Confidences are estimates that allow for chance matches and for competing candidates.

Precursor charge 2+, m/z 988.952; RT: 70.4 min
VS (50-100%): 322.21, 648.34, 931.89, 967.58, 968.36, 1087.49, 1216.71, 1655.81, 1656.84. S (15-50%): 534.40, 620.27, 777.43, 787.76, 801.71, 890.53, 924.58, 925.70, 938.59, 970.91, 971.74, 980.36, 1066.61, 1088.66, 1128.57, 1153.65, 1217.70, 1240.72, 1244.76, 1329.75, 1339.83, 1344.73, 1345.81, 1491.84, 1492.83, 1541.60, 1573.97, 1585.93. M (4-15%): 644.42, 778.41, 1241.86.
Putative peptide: DIEQFKEYFENPDFR
Probability correct: 99%
PTMs: none
Theoretical neutral mass: 1975.8952 Da
Cleavages seen: 10 of 14
Organism: Saccharomyces cerevisiae
Measured neutral mass: 1975.889 Da
Matched peaks: y2 322.21 | y4 534.40 | y5 648.34 | y6 777.43 | b7 890.53 | y7 924.58 | y7 13C 925.70 | y14^2 931.89 | precursor-18^2 980.36 | y8 1087.49 | y8 13C 1088.66 | y9 1216.71 | y9 13C 1217.70 | b10 1329.75 | y10 1344.73 | y10 13C 1345.81 | y11 1491.84 | y11 13C 1492.83 | b13 1655.81 | b13 13C 1656.84

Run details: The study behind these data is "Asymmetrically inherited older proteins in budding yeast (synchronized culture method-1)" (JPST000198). Origin (species): Saccharomyces cerevisiae. The sample: material: daughter cells; treatment: alpha-factor synchronization; time: one cell cycle after G1 release; fraction: fraction 2. Peptides were generated by digestion with trypsin. Measured on LTQ Orbitrap. Fragment tolerance: 0.5 m/z.